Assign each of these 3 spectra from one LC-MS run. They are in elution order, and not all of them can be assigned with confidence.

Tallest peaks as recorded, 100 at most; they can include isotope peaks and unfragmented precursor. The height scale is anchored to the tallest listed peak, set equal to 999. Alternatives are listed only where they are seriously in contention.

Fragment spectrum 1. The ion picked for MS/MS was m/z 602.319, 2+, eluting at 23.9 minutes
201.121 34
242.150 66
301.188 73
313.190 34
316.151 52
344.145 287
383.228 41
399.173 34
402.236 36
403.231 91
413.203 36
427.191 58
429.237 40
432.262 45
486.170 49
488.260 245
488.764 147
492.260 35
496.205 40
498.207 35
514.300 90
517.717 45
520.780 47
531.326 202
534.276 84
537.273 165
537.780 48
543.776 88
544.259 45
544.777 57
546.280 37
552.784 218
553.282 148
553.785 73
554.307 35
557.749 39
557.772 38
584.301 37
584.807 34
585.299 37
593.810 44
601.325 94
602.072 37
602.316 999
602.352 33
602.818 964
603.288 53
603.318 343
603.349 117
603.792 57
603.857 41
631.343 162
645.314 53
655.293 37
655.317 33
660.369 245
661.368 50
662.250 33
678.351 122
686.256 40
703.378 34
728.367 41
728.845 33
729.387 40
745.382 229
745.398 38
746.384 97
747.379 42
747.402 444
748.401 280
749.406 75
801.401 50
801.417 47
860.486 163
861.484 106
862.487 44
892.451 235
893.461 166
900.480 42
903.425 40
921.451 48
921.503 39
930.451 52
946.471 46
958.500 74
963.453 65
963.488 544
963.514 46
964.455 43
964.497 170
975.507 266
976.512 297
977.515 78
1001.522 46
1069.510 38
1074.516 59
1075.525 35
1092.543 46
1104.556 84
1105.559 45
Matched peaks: no ion series assigned
Best candidate: no confident match

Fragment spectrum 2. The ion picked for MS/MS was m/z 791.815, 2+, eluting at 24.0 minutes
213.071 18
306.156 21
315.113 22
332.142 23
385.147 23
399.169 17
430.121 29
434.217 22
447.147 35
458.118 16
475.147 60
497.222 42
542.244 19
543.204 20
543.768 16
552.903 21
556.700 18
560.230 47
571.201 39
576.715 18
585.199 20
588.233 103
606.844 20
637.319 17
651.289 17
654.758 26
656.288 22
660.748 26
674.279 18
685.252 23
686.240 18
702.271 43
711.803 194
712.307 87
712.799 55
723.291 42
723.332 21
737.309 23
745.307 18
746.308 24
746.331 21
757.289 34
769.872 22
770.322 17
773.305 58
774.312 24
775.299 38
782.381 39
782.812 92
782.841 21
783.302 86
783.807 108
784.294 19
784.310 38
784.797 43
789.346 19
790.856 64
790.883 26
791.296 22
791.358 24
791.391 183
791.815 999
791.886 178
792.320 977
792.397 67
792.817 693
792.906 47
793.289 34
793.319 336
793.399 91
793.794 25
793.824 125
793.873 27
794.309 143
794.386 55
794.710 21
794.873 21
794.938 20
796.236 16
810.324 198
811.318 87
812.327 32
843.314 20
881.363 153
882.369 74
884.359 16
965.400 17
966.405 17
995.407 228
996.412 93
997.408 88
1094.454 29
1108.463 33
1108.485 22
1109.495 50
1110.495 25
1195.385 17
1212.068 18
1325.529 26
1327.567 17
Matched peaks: 306.156 = y2, 434.217 = y3, 723.291 = y5, 810.324 = y6, 881.363 = y7, 995.407 = y8, 1094.454 = y9, 1325.529 = y11, 711.803 = y12(2+), 315.113 = b3, 588.233 = b5, 702.271 = b6, 773.305 = b7, 654.758 = y11-NH3(2+), 685.252 = b6-NH3, 843.314 = b8-NH3, 560.230 = a5, 674.279 = a6, 745.307 = a7, 782.812 = precursor-H2O(2+), 783.302 = precursor-NH3(2+), 791.815 = precursor(2+), 712.307 = y12(2+) isotope, 774.312 = b7 isotope, 783.807 = precursor-NH3(2+) isotope, 784.310 = precursor-NH3(2+) 2nd isotope, 792.320 = precursor(2+) isotope, 792.817 = precursor(2+) 2nd isotope, 793.319 = precursor(2+) 3rd isotope, 882.369 = y7 isotope, 996.412 = y8 isotope, 997.408 = y8 2nd isotope
Best candidate: C(cam)PGC(pam)VNASC(cam)EQMR - 90%

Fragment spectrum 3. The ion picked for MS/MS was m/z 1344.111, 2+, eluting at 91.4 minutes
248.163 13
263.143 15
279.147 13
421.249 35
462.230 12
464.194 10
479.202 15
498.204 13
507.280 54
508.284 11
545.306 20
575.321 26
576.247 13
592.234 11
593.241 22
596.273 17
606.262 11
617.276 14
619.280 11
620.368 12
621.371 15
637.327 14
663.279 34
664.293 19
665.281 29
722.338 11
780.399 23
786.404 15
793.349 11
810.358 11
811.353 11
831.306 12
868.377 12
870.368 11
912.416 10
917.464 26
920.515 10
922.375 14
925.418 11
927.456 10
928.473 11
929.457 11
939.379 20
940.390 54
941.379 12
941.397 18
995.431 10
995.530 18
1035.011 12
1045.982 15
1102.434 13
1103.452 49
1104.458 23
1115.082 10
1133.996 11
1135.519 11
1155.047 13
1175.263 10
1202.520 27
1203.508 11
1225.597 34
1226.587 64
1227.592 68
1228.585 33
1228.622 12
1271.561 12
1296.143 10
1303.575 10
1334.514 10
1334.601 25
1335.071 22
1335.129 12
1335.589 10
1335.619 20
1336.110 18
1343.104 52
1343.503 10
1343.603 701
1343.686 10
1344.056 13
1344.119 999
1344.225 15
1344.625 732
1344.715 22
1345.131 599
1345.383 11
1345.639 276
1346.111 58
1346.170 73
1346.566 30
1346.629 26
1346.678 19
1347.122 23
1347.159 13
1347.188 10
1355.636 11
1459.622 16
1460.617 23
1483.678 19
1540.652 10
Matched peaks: 248.163 = y2, 507.280 = y5, 620.368 = y6, 780.399 = y7, 927.456 = y8, 592.234 = b4, 663.279 = b5, 1346.566 = b10, 508.284 = y5 isotope, 593.241 = b4 isotope, 621.371 = y6 isotope
Best candidate: WFEEAYEYLDEPNAFC(cam)LSTATK with an M+3 precursor - 65%

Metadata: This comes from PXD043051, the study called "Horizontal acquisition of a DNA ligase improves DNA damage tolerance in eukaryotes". This sample is of Adineta vaga origin. Sample details: material: whole animal soluble protein extract. Peptides were produced with trypsin as the protease. Source instrument: timsTOF Pro.